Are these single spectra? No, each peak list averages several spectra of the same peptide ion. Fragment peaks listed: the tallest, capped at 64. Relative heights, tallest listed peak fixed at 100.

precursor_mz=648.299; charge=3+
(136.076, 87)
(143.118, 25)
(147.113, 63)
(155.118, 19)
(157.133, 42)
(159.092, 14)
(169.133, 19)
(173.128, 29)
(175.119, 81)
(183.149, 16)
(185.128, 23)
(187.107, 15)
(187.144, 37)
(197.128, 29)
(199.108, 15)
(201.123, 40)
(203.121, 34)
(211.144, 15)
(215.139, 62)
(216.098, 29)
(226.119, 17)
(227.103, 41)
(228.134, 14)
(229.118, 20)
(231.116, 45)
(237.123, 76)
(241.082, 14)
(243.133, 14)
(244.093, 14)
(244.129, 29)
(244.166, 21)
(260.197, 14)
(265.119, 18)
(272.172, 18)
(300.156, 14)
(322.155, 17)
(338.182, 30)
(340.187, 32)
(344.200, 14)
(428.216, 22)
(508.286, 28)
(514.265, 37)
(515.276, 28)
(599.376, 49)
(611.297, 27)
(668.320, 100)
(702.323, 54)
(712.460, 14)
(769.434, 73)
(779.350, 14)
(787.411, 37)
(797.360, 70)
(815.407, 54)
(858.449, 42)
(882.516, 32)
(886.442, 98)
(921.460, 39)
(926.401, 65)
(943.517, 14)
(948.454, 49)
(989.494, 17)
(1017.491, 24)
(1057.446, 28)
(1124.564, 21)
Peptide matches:
* IRDEMGLAMEEGCGIYR - 99%
Modifications: none; Theoretical neutral mass: 1941.8747 Da; Intensity explained: 41%; Protein match: Fumarate reductase flavoprotein subunit (frdA, P00363); Location: 452-468; Protein's organism: Escherichia coli
Ion assignments: 668.320 -> y6+, 886.442 -> b8+, 136.076 -> imm Y, 175.119 -> y1+, 797.360 -> y7+, 926.401 -> y8+, 702.323 -> b6+, 815.407 -> b7+, 858.449 -> a8+, 514.265 -> b4+, 787.411 -> a7+, 338.182 -> y2+, 508.286 -> y4+, 1057.446 -> y9+, 611.297 -> y5+, 1017.491 -> b9+, 989.494 -> a9+, 779.350 -> y7-H2O+

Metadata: The sample was prepared from Escherichia coli. How were the ions fragmented? By HCD.